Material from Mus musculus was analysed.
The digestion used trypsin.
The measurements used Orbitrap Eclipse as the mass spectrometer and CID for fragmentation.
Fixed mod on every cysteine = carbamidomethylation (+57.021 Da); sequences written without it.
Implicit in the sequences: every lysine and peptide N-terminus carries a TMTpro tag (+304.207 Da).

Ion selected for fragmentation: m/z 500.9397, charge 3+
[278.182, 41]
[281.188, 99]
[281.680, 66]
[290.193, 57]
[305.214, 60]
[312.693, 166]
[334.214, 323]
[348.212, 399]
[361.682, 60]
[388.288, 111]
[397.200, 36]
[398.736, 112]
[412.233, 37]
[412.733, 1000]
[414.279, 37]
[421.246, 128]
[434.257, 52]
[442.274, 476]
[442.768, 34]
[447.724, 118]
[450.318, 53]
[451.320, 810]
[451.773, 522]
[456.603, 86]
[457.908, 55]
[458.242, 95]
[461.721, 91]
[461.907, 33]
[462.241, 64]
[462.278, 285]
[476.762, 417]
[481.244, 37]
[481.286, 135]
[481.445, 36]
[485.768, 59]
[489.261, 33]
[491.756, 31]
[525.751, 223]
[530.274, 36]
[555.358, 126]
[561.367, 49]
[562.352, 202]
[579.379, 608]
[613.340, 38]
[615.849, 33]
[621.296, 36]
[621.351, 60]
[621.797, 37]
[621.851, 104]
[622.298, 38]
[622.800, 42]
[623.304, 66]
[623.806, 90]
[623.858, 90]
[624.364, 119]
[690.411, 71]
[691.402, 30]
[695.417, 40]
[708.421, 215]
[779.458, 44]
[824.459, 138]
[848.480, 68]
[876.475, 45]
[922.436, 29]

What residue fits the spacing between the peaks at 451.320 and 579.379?
That is a gap of 128.059, so it matches glutamine (Q) (residue mass 128.059).

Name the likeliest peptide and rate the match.
HIS(+79.97)AEQK 0.99

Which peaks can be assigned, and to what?
278.182  b2++
281.680  y2-NH3++
290.193  y2++
305.214  whole tag
312.693  b3-H3PO4++
348.212  b4-H3PO4++
361.682  b3++
397.200  b4++
412.733  b5-H3PO4++
414.279  a1+
442.274  b1+
451.320  y1+
461.721  b5++
476.762  b6-H3PO4++
481.286  y6-H3PO4++
525.751  b6++
530.274  y6++
555.358  b2+
561.367  y2-H2O+
562.352  y2-NH3+
579.379  y2+
690.411  y3-H2O+
695.417  b4-H3PO4+
708.421  y3+
779.458  y4+
824.459  b5-H3PO4+
848.480  y5-H3PO4+
922.436  b5+

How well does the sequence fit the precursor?
The m/z should be 500.9404 in theory, so the error is -1.4 ppm.